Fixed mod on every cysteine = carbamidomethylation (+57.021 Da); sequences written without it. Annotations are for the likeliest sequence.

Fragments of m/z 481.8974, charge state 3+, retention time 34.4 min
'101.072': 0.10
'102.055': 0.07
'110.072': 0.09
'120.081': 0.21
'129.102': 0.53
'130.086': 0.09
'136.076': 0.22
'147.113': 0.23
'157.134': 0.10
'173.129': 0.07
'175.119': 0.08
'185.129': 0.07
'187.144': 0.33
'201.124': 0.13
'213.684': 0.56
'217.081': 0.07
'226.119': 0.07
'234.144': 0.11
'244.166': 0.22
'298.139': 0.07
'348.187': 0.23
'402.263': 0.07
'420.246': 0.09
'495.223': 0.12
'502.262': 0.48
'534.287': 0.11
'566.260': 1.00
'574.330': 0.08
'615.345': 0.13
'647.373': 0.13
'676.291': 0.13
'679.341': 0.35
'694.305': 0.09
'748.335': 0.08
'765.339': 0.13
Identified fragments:
- y1 +K, 147.113
- y2 +S, 234.144
- y3 +N, 348.187
- y4 +M[Oxidation], 495.223
- y5 +A, 566.260
- y6 +I, 679.341
- b6, 694.305
- b7 +A, 765.339
- y1-H2O, 129.102
- y1-NH3, 130.086
- y5-CH4SO, 502.262
- y6-CH4SO, 615.345
- b2-H2O, 226.119
- b6-H2O, 676.291
- int AI-CO, 157.134
- int AI, 185.129
- int TD, 217.081
- imm. F, 120.081
Sequence: DKFTDSAIAM[Oxidation]NSK (firm, 99%)
Molecular formula: C60H98N16O23S; Theoretical neutral mass: 1442.6711 Da; Mass error: -0.5 ppm; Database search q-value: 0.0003; Protein's organism: Mus musculus; Precursor neutral mass: 1442.670 Da; Stretches of unproven order: D1-S6

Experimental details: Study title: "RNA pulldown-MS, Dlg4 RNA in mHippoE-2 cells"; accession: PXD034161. The analysed material came from Mus musculus. Sample conditions: strain: mHippoE-2; material: hippocampal cell line lysate; extract: RNA pulldown, streptavidin-agarose, biotin elution. Protease: trypsin. Instrument | Q Exactive HF.